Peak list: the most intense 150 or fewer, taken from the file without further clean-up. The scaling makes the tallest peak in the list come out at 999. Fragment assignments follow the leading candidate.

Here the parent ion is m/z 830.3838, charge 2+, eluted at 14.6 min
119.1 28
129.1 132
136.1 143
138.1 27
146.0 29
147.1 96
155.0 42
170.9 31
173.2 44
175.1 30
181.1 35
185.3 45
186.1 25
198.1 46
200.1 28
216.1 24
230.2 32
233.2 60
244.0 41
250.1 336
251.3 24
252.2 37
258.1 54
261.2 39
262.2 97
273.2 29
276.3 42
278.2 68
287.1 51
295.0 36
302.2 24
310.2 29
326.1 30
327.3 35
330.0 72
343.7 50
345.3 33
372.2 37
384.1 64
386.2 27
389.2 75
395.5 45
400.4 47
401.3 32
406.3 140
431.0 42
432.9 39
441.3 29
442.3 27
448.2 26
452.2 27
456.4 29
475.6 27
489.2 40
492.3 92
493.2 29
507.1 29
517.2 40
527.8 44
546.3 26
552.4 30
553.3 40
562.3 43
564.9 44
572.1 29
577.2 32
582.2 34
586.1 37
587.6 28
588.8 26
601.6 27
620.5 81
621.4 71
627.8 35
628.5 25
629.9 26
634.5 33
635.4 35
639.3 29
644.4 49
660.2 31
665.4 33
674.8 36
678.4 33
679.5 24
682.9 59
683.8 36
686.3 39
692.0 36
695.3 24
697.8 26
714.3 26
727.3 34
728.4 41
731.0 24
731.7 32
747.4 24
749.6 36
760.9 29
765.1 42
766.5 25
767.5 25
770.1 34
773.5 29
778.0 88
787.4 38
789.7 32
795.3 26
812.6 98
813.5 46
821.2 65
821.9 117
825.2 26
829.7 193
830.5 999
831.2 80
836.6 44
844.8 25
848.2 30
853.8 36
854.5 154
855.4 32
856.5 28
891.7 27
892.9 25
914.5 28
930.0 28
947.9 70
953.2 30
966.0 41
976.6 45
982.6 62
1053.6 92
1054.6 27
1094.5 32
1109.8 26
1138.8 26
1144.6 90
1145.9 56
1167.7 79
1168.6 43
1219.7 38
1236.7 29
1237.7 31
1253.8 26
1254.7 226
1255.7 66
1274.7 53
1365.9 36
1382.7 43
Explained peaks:
| m/z | ion |
|---|---|
| 147.1 | y1 |
| 262.2 | y2 |
| 492.3 | y4 |
| 620.5 | y5 |
| 767.5 | y6 |
| 854.5 | y7 |
| 982.6 | y8 |
| 1053.6 | y9 |
| 1167.7 | y10 |
| 1254.7 | y11 |
| 1382.7 | y12 |
| 692.0 | y12(2+) |
| 278.2 | b2 |
| 406.3 | b3 |
| 493.2 | b4 |
| 678.4 | b6 |
| 129.1 | y1-H2O |
| 1236.7 | y11-H2O |
| 1237.7 | y11-NH3 |
| 261.2 | b2-NH3 |
| 389.2 | b3-NH3 |
| 250.1 | a2 |
| 136.1 | imm. Y |
| 855.4 | y7 M+1 |
| 1054.6 | y9 M+1 |
| 1255.7 | y11 M+1 |
What it could be:
1. NYQSNAQSFKTEDK | 0.99
Molecular formula: C70H106N20O27; Calculated monoisotopic mass: 1658.7536 Da; Measured neutral mass: 1658.753 Da; Order not fixed by the main ion series: N1-Y2, T11-E12

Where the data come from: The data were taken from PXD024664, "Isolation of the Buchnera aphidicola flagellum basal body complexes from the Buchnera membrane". The specimen is from Buchnera aphidicola str. APS (Acyrthosiphon pisum). Recorded for this sample: strain: APS (symbiont of Acyrthosiphon pisum); material: Buchnera cells isolated from pea aphids; host: Acyrthosiphon pisum line LSR1, 4th instar. Digest: trypsin. Spectra from Orbitrap Fusion. The fragment scans are low resolution (about ±0.5 m/z).